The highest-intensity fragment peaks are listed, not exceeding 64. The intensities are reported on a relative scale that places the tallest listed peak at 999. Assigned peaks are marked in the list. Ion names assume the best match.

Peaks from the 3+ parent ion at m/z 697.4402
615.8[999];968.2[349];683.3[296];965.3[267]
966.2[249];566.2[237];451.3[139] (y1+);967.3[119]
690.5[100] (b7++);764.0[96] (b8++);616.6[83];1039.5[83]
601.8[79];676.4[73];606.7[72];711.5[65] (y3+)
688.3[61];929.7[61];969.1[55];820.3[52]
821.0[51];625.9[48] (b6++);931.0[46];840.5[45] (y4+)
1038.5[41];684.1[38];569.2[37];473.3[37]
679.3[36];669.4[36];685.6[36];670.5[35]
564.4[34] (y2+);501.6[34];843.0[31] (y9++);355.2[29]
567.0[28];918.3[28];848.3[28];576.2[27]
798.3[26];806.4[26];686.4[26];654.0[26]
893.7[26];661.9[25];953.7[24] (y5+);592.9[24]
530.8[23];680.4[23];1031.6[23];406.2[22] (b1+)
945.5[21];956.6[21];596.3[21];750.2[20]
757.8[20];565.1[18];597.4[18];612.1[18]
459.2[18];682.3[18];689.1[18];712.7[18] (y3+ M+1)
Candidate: [+304.2071]-TGLK[+304.2071]ELEFLK[+304.2071], probability 0.90
Mods: a TMTpro tag on the N-terminus, a TMTpro tag on K4 and a TMTpro tag on K10; Elemental formula: C79[13C]21H167N15[15N]6O25; Calculated mass: 2089.2969 Da; Intensity explained: 13%; Bond coverage: 6 of 9; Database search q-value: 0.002; Protein match: Serine/threonine-protein kinase PRP4 homolog (PRP4K, Q13523)

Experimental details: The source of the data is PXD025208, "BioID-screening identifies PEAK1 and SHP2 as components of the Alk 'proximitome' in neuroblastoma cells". Taxon: Homo sapiens. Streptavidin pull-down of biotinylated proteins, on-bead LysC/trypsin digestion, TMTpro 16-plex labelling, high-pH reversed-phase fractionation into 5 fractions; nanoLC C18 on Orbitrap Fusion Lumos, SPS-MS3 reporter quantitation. Experimental condition: strain: neuroblastoma cell line expressing inducible ALK-BirA*; material: cells; extract: streptavidin pull-down of biotinylated proteins. The protease used was trypsin. The spectra come from Orbitrap Fusion Lumos, and fragmentation was by CID. Low-resolution MS/MS; allow 0.5 m/z on fragment masses.